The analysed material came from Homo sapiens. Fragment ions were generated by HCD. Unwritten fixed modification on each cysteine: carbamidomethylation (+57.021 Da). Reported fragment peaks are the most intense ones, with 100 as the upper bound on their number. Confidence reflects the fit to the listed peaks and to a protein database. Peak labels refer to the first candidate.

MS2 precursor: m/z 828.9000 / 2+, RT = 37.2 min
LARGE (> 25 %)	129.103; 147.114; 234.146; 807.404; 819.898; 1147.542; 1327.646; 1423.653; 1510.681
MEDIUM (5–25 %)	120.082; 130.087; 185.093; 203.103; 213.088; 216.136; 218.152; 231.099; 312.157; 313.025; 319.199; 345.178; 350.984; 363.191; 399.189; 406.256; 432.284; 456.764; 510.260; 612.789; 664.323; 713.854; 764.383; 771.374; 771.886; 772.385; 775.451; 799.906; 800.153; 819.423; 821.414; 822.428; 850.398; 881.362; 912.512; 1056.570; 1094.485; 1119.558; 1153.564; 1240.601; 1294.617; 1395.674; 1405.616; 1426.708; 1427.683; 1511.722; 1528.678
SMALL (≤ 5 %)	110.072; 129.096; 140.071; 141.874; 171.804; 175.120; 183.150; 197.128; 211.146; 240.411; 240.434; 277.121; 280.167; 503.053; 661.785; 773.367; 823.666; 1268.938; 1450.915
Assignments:
120.082 F immonium
129.103 y1-H2O
130.087 y1-NH3
147.114 y1
203.103 a2
213.088 b2-H2O
216.136 y2-H2O
231.099 b2
234.146 y2
277.121 int EF
312.157 b3-H2O
345.178 y3-H2O
363.191 y3
399.189 b4-H2O
510.260 y4
664.323 y11++
713.854 y12++
764.383 y13++
807.404 b7
819.898 precursor-H2O++
850.398 y7
1147.542 b10
1153.564 y9
1240.601 y10
1294.617 b11
1327.646 y11
1423.653 b12
1426.708 y12
1510.681 b13
Best hit: ETVSSFRPNEFESK - firm, 99%
Mods: none; Calculated mass: 1655.7791 Da; Precursor mass error: +3.8 ppm; Bonds covered: 10 of 13; Stretches of unproven order: F6-R7, P8-E10